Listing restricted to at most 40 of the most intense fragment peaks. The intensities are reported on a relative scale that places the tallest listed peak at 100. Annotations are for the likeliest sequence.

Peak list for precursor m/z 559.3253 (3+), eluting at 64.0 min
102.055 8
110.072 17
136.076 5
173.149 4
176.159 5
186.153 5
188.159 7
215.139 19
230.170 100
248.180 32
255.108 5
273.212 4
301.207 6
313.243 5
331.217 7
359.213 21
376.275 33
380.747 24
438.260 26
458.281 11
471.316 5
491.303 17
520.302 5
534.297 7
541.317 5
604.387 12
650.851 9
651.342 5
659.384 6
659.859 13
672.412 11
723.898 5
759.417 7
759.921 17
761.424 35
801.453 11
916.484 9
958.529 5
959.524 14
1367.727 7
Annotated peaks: {"102.055": "immonium E", "230.170": "tag ion", "331.217": "a1", "359.213": "b1", "376.275": "y1", "380.747": "y4(2+)", "438.260": "y5(2+)", "458.281": "b2", "491.303": "y2", "541.317": "b3-18", "604.387": "y3", "650.851": "b9(2+)", "659.384": "y9(2+)", "672.412": "b4", "801.453": "b5", "916.484": "b6"}
Best match: [TMT6plex]-EVTLEDRLDK[TMT6plex] (very strong, 99%)
Mods: a TMT 6/10/11-plex tag on the N-terminus and a TMT 6/10/11-plex tag on K10 | Intensity explained: 56% | Backbone bonds with an ion: 8 of 9 | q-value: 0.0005 | Source protein: Complement C3 (C3, Q2UVX4) | Location: 1524-1533 | Observed mass: 1674.954 Da

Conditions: Source organism: Bos taurus. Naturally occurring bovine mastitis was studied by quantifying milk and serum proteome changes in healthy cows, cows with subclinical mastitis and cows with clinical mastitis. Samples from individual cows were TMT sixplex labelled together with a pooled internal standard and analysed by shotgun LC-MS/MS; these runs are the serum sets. Proteins were digested with trypsin. MS/MS acquired on Q Exactive.